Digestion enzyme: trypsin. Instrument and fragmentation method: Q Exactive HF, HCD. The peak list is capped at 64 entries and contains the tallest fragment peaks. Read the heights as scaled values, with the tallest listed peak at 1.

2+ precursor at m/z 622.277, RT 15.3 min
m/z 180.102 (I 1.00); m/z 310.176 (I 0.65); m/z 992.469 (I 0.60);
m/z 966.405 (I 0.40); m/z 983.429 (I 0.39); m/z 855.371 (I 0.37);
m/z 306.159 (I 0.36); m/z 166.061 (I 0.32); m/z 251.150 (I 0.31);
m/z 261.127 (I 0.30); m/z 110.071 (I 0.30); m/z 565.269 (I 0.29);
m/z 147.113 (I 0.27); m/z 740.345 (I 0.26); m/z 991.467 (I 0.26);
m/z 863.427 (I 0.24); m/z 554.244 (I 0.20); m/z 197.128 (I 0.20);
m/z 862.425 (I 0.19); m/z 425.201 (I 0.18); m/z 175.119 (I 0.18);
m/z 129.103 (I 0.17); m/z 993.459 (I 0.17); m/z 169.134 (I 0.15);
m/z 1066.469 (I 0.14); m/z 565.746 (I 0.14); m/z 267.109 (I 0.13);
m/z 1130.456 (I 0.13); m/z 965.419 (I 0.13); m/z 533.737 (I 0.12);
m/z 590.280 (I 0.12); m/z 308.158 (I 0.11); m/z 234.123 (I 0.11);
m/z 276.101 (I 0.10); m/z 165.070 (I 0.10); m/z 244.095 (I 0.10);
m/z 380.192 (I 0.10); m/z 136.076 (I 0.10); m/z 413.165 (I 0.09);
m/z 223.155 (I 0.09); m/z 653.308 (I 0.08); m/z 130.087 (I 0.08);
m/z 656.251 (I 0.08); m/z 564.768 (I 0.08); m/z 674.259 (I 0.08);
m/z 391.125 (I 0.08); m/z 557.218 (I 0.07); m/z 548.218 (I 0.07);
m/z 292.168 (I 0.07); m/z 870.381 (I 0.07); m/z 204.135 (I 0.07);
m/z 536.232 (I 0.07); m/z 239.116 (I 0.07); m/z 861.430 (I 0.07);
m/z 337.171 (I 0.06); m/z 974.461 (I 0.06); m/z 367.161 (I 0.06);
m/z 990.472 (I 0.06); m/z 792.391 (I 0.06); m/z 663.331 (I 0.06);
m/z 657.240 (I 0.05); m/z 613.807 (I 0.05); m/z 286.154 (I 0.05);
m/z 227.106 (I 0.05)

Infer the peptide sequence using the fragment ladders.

The neutral mass is 1242.539 Da for the 2+ precursor at m/z 622.277.

y series, reading in from the C-terminus, initial value water plus a proton (19.018):
y1 147.113: +128.095 = K
y2 310.176: +163.063 = Y
y3 425.201: +115.025 = D
y4 554.244: +129.043 = E
y5 653.308: +99.064 = V
y6 740.345: +87.037 = S
y7 855.371: +115.026 = D
y8 983.429: +128.058 = Q
y9 1130.456: +147.027 = M(+15.99)
MH+ exceeds the last y ion by 113.09, corresponding to L/I

The peptide that matches is IM(ox)QDSVEDYK, with a calculated mass of 1242.544 Da. The steps do not tell L from I, so the letters chosen there are not shown by the ladders.

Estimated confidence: 99%
Fragment matches:
m/z 129.10: y1-H2O
m/z 130.09: y1-NH3
m/z 136.08: imm(Y)
m/z 147.11: y1
m/z 197.13: b2-CH4SO
m/z 261.13: b2
m/z 310.18: y2
m/z 391.13: int. M(ox)QD
m/z 425.20: y3
m/z 533.74: y9-CH4SO 2+
m/z 536.23: y4-H2O
m/z 554.24: y4
m/z 557.22: y9-NH3 2+
m/z 565.75: y9 2+
m/z 590.28: p-CH4SO 2+
m/z 653.31: y5
m/z 740.35: y6
m/z 855.37: y7
m/z 870.38: b8-CH4SO
m/z 965.42: y8-H2O
m/z 966.41: y8-NH3
m/z 983.43: y8
m/z 1066.47: y9-CH4SO
m/z 1130.46: y9